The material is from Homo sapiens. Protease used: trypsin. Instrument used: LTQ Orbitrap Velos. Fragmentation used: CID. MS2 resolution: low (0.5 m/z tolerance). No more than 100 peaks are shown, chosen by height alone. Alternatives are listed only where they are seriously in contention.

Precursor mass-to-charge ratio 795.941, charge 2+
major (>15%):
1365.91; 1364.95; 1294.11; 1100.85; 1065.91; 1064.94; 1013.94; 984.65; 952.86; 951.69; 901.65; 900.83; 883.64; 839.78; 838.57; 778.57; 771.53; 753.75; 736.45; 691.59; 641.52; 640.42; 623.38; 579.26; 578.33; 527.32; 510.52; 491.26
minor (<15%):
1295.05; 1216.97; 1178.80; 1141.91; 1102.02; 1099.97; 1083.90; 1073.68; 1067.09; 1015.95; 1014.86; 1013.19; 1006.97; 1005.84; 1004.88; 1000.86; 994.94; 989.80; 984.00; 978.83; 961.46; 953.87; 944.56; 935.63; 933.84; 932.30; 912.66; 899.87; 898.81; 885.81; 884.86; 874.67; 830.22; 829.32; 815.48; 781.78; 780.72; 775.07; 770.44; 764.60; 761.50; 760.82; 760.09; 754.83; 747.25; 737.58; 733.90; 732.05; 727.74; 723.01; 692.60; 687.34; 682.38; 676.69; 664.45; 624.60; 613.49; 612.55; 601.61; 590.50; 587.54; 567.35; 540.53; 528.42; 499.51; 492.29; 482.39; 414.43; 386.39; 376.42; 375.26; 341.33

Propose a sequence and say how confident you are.
IIADNIIFLSDQTK (confidence 99%)

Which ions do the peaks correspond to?
y4 (491.26) | y5 (578.33) | y6 (691.59) | y7 (838.57) | y8 (951.69) | y9 (1064.94) | y10 (1178.80) | y12 (1364.95) | b5 (527.32) | b6 (640.42) | b7 (753.75) | b8 (900.83) | b9 (1013.94) | b10 (1100.85) | b5-NH3 (510.52) | b8-NH3 (883.64) | b10-NH3 (1083.90) | a5 (499.51) | a6 (612.55) | y5 13C (579.26) | y6 13C (692.60) | b7 13C (754.83) | y8 13C (952.86) | b9 13C (1014.86) | b10 13C (1102.02) | y12 13C (1365.91)

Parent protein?
Single-stranded DNA-binding protein, mitochondrial (SSBP1, Q04837), residues 132 to 145.

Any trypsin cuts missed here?
Missed sites: 0.

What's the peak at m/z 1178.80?
The signal at m/z 1178.80 is annotated y10: the last 10 residues (NIIFLSDQTK), charge 1+.